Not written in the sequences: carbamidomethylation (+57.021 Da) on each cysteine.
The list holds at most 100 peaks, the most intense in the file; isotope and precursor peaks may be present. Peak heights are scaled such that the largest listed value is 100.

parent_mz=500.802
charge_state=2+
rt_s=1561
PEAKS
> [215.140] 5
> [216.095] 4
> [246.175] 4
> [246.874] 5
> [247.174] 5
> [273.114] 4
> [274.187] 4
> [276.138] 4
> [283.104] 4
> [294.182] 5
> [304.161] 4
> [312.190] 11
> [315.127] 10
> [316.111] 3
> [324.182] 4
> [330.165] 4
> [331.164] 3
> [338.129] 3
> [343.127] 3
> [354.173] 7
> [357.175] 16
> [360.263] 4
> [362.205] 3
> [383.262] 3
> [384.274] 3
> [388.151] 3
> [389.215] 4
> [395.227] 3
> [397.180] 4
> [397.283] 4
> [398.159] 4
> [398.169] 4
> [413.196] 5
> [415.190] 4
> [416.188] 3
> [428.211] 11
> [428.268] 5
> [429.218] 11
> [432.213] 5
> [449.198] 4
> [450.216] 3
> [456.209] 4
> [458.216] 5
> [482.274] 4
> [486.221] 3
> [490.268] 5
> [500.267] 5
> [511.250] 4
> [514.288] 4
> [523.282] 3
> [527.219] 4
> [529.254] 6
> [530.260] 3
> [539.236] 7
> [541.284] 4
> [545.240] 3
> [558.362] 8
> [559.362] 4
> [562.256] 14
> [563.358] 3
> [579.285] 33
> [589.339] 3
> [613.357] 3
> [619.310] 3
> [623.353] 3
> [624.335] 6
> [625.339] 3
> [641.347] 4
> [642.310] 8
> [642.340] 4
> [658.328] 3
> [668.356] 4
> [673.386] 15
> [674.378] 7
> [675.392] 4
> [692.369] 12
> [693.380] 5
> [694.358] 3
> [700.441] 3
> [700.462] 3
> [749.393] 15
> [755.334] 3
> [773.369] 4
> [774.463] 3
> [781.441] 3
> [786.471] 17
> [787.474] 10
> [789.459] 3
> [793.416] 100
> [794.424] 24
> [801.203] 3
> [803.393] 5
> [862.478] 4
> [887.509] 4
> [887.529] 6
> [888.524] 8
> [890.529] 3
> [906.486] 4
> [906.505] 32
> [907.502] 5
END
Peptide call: LTLDQALVK (prob. 90%)
Calculated monoisotopic mass: 999.5964 Da | Explained intensity: 12% | Residues whose order the peaks leave open: Q5-A6, L7-K9
Matched peaks: 215.140 b2, 558.362 y5, 559.362 y5 isotope, 624.335 b6-H2O, 625.339 b6-H2O isotope, 642.340 b6, 673.386 y6, 786.471 y7, 787.474 y7 isotope, 887.529 y8

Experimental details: Sample origin: Mus musculus. Sample conditions: material: spleen macrophages; health: beta-thalassemia; genotype: Hbbth3/+ (heterozygous beta1/beta2 globin deletion). The enzyme used for digestion was trypsin. The instrument used was timsTOF Pro 2.